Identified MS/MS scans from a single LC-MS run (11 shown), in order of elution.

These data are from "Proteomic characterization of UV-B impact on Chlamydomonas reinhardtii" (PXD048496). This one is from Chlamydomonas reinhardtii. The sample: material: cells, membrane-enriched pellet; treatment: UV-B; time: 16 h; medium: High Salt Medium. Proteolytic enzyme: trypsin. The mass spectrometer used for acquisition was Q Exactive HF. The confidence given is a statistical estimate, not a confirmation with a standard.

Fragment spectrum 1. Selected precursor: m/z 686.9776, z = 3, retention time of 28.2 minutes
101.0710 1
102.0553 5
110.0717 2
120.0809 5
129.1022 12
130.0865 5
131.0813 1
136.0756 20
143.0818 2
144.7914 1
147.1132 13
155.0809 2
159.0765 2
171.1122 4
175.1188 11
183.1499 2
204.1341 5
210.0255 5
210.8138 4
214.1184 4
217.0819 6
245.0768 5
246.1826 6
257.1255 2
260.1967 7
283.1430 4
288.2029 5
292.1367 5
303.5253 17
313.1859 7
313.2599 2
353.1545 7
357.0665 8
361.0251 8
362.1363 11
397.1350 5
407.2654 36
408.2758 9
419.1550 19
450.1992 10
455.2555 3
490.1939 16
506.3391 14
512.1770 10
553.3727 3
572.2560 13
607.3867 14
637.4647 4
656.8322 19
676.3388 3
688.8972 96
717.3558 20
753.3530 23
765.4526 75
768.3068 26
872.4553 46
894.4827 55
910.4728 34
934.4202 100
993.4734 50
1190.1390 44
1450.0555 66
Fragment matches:
147.1132	y1
260.1967	y2
407.2654	y3
204.1341	y3++
506.3391	y4
607.3867	y5
765.4526	y7
894.4827	y8
217.0819	b2
129.1022	y1-H2O
130.0865	y1-NH3
362.1363	b3-H2O
419.1550	b4-H2O
490.1939	b5-H2O
102.0553	a1
257.1255	internal GAAG
120.0809	immonium F
136.0756	immonium Y
Putative peptide: ESYGAAGNGGGDEEGTTVFIK, 0.90

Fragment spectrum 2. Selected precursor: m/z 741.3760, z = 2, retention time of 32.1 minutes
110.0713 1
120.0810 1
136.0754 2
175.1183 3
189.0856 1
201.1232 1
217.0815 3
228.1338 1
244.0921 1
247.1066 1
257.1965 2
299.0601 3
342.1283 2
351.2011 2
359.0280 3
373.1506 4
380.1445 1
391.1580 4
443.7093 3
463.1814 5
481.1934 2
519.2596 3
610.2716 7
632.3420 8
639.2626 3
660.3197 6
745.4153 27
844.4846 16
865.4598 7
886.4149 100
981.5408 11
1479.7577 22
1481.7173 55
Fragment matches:
175.1183	y1
519.2596	y4
632.3420	y5
745.4153	y6
844.4846	y7
981.5408	y8
373.1506	b3
110.0713	immonium H
120.0810	immonium F
Putative peptide: [Gln->pyro-Glu]-QFNQHVIIETNR, 0.99
Likely interfering peptide: SEYTLPEGNQWR [z=2] - b2 217.0815, b3 380.1445, b4 481.1934, y5 660.3197, y7 886.4149

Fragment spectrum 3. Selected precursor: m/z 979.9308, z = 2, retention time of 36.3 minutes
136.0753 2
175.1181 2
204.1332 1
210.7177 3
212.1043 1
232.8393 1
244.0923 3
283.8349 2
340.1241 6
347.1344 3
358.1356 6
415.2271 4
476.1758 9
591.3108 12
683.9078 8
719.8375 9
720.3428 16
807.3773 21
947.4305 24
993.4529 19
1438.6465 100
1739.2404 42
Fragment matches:
204.1332	y2
591.3108	y6
720.3428	y7
807.3773	y8
993.4529	y9
1438.6465	y14
719.8375	y14++
358.1356	b5
415.2271	y4-H2O
340.1241	b5-H2O
244.0923	internal GGE
136.0753	immonium Y
Putative peptide: GGGGEYPGGSFWSEGTQTGK, 0.90

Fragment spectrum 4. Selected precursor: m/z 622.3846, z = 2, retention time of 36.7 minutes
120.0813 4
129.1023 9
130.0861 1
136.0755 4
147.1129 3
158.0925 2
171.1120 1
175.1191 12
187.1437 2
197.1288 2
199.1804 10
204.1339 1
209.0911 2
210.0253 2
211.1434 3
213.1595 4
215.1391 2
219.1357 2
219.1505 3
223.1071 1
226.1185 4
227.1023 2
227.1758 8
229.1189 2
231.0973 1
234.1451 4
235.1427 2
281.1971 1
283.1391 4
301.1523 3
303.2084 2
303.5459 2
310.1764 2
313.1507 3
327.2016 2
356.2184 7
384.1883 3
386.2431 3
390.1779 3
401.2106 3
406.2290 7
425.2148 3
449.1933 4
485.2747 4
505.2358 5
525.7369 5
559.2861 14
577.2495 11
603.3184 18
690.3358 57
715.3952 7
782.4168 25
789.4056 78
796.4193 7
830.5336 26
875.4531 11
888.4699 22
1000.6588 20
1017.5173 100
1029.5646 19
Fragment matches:
147.1129	y1
234.1451	y2
406.2290	y4
830.5336	y8
301.1523	b3
129.1023	y1-H2O
130.0861	y1-NH3
226.1185	b2-H2O
227.1023	b2-NH3
283.1391	b3-H2O
Putative peptide: DKGLLLVVTASK, 0.90

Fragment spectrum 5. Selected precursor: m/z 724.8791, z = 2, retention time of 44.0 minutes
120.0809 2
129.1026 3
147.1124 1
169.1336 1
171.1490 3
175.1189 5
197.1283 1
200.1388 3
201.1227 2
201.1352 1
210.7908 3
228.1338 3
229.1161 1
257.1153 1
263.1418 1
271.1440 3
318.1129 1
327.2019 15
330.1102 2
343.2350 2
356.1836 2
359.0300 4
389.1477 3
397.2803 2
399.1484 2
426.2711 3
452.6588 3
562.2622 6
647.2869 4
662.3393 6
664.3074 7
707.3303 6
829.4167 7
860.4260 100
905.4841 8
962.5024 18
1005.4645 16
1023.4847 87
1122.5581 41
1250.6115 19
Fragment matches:
175.1189	y1
664.3074	y5
860.4260	y7
1023.4847	y8
1122.5581	y9
1250.6115	y10
327.2019	b3
426.2711	b4
171.1490	a2
169.1336	internal PV-CO
197.1283	internal PV
200.1388	internal VQ-CO
201.1227	internal VT
228.1338	internal VQ
389.1477	internal WSD
Putative peptide: VVQVYPVTWSDR, 0.99

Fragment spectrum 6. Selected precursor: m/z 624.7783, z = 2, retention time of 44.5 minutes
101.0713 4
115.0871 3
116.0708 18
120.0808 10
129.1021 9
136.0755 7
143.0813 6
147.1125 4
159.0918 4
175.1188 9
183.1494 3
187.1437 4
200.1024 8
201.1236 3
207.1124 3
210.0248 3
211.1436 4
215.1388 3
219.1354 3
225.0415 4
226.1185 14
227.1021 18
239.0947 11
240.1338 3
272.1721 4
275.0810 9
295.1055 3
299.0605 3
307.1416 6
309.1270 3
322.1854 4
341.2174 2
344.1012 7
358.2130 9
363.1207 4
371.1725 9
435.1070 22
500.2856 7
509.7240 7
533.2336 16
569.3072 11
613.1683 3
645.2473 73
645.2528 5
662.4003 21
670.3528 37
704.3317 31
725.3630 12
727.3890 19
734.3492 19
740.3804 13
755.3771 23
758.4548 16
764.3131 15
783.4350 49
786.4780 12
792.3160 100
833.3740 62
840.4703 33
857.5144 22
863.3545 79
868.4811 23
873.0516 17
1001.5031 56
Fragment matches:
116.0708	y1
275.0810	b2
435.1070	b3
645.2473	b5
792.3160	b6
863.3545	b7
226.1185	y2-H2O
227.1021	y2-NH3
358.2130	internal PLF
371.1725	internal C[Carbamidomethyl]PL
500.2856	internal PLFAA
101.0713	immonium Q
120.0808	immonium F
Putative peptide: NC[Carbamidomethyl]C[Carbamidomethyl]PLFAAAQP, 0.98

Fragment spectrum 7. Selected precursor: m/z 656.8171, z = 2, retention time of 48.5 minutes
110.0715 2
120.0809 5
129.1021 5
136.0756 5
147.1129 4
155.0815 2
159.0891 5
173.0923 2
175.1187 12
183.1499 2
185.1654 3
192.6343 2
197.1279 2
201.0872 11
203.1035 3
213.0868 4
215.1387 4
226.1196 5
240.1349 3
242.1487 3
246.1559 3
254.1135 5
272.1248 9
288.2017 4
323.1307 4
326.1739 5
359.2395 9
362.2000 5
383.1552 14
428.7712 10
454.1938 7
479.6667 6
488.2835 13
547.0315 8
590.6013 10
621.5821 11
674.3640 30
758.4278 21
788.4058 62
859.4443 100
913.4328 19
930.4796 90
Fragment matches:
175.1187	y1
288.2017	y2
359.2395	y3
488.2835	y4
674.3640	y5
788.4058	y6
859.4443	y7
930.4796	y8
254.1135	b3
383.1552	b4
454.1938	b5
155.0815	a2
226.1196	a3
173.0923	internal AE-CO
201.0872	internal AE
272.1248	internal AAE
159.0891	immonium W
Putative peptide: [Gln->pyro-Glu]-QAAEAANWEALR, 0.99

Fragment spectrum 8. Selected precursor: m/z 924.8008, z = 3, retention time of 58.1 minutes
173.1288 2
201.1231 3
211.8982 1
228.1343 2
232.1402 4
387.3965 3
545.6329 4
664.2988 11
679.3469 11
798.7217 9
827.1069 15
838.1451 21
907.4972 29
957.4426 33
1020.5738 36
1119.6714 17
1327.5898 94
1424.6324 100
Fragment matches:
232.1402	y2
679.3469	y6
957.4426	y8
1327.5898	y12
664.2988	y12++
1424.6324	y13
201.1231	b2
907.4972	b9
1020.5738	b10
173.1288	a2
228.1343	internal NL
Putative peptide: TVVALTHANLVQTPPGTDYDSFVNGR, 0.90

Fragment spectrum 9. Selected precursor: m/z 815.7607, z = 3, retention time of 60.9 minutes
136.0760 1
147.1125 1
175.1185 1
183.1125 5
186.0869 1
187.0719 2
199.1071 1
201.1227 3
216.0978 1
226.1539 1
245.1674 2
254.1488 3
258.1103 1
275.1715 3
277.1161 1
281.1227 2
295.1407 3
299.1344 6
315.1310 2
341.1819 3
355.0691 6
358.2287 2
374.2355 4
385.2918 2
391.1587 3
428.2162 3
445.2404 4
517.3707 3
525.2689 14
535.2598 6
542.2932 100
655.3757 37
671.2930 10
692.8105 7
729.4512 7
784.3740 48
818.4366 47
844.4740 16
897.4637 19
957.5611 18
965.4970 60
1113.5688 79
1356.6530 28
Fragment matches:
147.1125	y1
275.1715	y3
374.2355	y4
729.4512	y7
844.4740	y8
957.5611	y9
671.2930	b6
784.3740	b7
897.4637	b8
201.1227	y2-NH3
Putative peptide: AC[Carbamidomethyl]RPDAILSTNTSTIDIELVGAK, 0.90

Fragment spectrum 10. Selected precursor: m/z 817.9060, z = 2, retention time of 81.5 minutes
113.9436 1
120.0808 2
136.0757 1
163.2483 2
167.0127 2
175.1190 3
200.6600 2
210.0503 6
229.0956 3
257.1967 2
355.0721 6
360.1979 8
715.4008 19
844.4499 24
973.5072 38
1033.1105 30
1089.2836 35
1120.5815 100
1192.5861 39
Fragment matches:
175.1190	y1
360.1979	y4
715.4008	y7
844.4499	y8
973.5072	y9
1120.5815	y10
120.0808	immonium F
Putative peptide: ESVQAFEELLEGAGR, 0.90

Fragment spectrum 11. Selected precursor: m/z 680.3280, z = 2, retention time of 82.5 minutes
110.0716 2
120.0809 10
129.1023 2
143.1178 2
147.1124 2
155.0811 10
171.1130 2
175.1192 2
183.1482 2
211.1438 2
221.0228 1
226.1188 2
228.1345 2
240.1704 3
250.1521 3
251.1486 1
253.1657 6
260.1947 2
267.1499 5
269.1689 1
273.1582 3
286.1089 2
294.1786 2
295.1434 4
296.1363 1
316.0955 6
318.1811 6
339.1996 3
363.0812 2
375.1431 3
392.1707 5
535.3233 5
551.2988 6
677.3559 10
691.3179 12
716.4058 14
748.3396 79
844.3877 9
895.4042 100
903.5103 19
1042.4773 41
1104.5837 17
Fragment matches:
175.1192	y1
392.1707	y3
691.3179	y6
748.3396	y7
895.4042	y8
1042.4773	y9
171.1130	b2
318.1811	b3
375.1431	y3-NH3
143.1178	a2
228.1345	internal GGI
267.1499	internal FF-CO
295.1434	internal FF
120.0809	immonium F
Putative peptide: GLFFFGGIEGC[Carbamidomethyl]R, 0.99